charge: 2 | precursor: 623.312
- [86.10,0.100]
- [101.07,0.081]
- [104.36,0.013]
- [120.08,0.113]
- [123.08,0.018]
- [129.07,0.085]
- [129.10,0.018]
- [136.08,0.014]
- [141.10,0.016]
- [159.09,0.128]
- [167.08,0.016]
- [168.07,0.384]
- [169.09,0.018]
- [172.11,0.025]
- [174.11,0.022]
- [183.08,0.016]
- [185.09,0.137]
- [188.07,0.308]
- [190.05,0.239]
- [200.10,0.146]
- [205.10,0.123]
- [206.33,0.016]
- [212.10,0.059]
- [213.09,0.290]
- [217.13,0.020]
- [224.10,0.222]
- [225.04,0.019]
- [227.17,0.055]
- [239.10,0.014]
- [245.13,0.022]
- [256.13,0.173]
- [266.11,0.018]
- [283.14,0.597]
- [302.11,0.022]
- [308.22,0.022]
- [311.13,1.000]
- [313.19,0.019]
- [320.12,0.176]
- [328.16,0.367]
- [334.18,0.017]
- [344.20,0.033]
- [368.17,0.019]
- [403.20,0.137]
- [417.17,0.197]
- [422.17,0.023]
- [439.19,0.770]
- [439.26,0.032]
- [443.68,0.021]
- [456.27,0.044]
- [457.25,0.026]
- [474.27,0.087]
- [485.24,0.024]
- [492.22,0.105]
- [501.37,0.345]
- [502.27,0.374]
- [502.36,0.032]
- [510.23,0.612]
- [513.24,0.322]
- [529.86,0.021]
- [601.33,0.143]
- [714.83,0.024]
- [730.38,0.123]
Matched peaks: {"205.10": "y1 +W", "320.12": "y2 +D", "417.17": "y3 +P", "256.13": "b2 +(cam)-TP", "403.20": "b3 +F", "502.27": "b4 +V", "601.33": "b5 +V", "730.38": "b6 +E", "302.11": "y2-H2O", "474.27": "a4", "120.08": "Imm-F", "159.09": "Imm-W"}
Shortlist:
1) (cam)-TPFVVEVPDW (prob. 70%)

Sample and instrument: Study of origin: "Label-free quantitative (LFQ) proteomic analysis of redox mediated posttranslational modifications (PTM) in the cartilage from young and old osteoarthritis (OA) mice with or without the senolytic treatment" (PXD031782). The analysed material came from Mus musculus. Conditions of this sample: strain: C57BL/6; material: knee joint cartilage; health: osteoarthritis (anterior cruciate ligament transection). Proteins were digested with trypsin. The peptides were measured on Q Exactive HF.